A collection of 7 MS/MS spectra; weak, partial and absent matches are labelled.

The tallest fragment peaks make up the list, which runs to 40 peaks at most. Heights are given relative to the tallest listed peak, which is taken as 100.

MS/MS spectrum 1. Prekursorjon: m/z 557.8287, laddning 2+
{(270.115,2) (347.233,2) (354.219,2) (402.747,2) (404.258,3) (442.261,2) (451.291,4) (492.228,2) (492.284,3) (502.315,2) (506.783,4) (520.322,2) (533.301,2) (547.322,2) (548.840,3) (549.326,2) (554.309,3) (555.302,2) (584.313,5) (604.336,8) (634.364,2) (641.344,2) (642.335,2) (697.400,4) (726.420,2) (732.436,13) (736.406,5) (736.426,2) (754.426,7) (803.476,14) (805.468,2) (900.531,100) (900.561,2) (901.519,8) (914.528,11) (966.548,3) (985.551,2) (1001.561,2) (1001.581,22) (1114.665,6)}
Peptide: ITPAKAE[Carbamidomethyl]SIK
Certainty: weak
Not ruled out: ITPAKAESIK[Carbamidomethyl] (very weak)
Localization is not certain.
Precursor neutral mass: 1113.643 Da
Labelled peaks (top candidate):
347.233 → y3
442.261 → y8-NH3++
492.284 → y9-H2O++
533.301 → y4
548.840 → precursor-H2O++
549.326 → precursor-NH3++
604.336 → y5
732.436 → y6
803.476 → y7
900.531 → y8
1001.561 → y9
1114.665 → precursor

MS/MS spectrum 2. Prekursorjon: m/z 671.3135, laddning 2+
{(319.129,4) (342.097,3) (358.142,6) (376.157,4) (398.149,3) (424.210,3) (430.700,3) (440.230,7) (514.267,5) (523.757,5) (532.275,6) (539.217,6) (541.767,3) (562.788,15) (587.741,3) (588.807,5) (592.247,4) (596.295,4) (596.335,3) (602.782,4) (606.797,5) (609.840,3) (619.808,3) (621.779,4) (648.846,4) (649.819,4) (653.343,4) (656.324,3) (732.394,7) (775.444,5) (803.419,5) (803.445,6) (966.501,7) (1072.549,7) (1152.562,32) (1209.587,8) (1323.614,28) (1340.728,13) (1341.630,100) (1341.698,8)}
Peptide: HKEHISAYGEGN
Certainty: strong
Precursor neutral mass: 1340.612 Da
Labelled peaks:
319.129 → y3
358.142 → y4-H2O
376.157 → y4
514.267 → b4-H2O
532.275 → b4
539.217 → y5
592.247 → y6-H2O
596.295 → b11-H2O++
602.782 → y11++
732.394 → b6
803.419 → b7
966.501 → b8
1152.562 → b10
1209.587 → b11
1341.630 → precursor

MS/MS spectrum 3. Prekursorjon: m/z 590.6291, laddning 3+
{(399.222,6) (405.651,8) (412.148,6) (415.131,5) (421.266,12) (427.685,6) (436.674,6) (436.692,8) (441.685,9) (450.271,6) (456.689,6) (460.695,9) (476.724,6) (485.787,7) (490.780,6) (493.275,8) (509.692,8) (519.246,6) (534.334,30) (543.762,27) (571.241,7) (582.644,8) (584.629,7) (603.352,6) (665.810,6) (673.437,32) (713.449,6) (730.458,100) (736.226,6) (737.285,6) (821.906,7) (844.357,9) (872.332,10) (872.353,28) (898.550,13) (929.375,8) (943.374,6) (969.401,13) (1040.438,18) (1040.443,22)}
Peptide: KHDDSSDSPAPVTTK[Carbamidomethyl]K
Certainty: very weak
Precursor neutral mass: 1768.865 Da
Labelled peaks:
436.674 → b8++
534.334 → y4
584.629 → precursor-H2O+++
730.458 → y6
844.357 → a8
872.332 → b8
898.550 → y8
969.401 → b9
1040.438 → b10

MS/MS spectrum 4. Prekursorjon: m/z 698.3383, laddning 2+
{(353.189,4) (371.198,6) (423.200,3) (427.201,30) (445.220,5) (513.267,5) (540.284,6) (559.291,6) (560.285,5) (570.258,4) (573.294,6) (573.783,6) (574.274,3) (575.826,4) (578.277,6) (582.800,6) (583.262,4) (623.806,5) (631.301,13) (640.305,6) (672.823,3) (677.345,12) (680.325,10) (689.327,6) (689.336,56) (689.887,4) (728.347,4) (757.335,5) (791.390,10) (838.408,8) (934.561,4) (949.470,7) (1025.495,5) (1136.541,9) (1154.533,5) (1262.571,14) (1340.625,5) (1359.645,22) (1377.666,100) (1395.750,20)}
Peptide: QLESFNHLH[Carbamidomethyl]DV
Certainty: weak
Not ruled out: QLESFNHLHD[Carbamidomethyl]V (very weak)
Localization is not certain.
Precursor neutral mass: 1394.662 Da
Labelled peaks (top candidate):
353.189 → b3-H2O
371.198 → b3
427.201 → y3
540.284 → y4
573.783 → b9-NH3++
677.345 → y5
689.336 → precursor-H2O++
791.390 → y6
1025.495 → y8
1136.541 → y9-H2O
1154.533 → y9

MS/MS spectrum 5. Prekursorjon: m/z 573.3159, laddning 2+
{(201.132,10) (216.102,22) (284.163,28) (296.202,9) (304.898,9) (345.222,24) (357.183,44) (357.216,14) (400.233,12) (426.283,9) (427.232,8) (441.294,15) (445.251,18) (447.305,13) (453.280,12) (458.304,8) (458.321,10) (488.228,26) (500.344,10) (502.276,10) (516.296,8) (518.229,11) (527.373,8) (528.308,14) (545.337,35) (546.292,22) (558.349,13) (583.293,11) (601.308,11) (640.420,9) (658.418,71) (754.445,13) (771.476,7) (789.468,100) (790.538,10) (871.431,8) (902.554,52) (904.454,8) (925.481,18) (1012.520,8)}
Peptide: [Carbamidomethyl]-DALMISLTPK
Certainty: moderate
Not ruled out: D[Carbamidomethyl]ALMISLTPK (very weak)
Localization is not certain.
Precursor neutral mass: 1144.617 Da
Labelled peaks (top candidate):
216.102 → a2
345.222 → y3
357.183 → b3
445.251 → internal-LMIS
458.304 → y4
488.228 → b4
528.308 → y5-NH3
545.337 → y5
583.293 → b5-H2O
601.308 → b5
640.420 → y6-H2O
658.418 → y6
789.468 → y7
902.554 → y8

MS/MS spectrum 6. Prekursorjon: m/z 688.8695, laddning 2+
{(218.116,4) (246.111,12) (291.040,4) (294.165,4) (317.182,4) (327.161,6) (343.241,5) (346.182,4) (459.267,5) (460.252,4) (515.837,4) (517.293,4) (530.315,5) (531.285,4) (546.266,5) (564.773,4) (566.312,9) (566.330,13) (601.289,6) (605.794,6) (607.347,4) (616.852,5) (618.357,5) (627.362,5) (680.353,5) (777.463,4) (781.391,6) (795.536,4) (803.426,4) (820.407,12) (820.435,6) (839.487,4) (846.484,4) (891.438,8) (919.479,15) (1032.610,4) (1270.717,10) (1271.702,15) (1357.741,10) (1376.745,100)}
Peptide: SGTVLVEKSEAEK
Certainty: moderate
Precursor neutral mass: 1375.724 Da
Labelled peaks:
218.116 → a3
246.111 → b3
327.161 → b4-H2O
346.182 → y6++
566.312 → y10++
616.852 → y11++
680.353 → precursor-NH3++
820.407 → y7
919.479 → y8
1271.702 → y12-H2O

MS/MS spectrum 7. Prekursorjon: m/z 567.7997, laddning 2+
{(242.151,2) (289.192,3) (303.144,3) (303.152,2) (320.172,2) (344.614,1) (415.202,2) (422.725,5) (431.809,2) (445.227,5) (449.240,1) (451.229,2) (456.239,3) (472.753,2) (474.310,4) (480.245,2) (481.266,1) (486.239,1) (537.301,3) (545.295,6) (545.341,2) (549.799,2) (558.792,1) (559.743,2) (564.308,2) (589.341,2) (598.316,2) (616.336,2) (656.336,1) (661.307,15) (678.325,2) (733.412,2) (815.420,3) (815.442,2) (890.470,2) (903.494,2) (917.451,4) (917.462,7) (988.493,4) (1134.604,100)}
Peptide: YRPEDK[Carbamidomethyl]AAK
Certainty: weak
Precursor neutral mass: 1133.585 Da
Labelled peaks:
289.192 → y3
303.144 → b2-NH3
320.172 → b2
415.202 → b6-NH3++
474.310 → y4
486.239 → b8-NH3++
558.792 → precursor-H2O++
589.341 → y5
661.307 → b5
815.420 → y7
917.451 → b7
988.493 → b8
1134.604 → precursor

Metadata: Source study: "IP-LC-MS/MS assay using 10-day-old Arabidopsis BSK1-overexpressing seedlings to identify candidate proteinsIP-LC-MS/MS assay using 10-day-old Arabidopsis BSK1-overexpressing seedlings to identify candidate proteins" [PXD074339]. The sample under study is from Arabidopsis thaliana. Seedling proteins extracted in sucrose/Tris buffer, anti-GFP magnetic bead immunoprecipitation, DTT reduction, iodoacetamide alkylation, trypsin digestion; Easy-nLC 1200 coupled to timsTOF Pro LC-MS/MS. Conditions of this sample: material: seedlings; time: 10 days; extract: anti-GFP immunoprecipitation. Cleavage enzyme: trypsin. Spectra from timsTOF Pro, fragmentation method CID.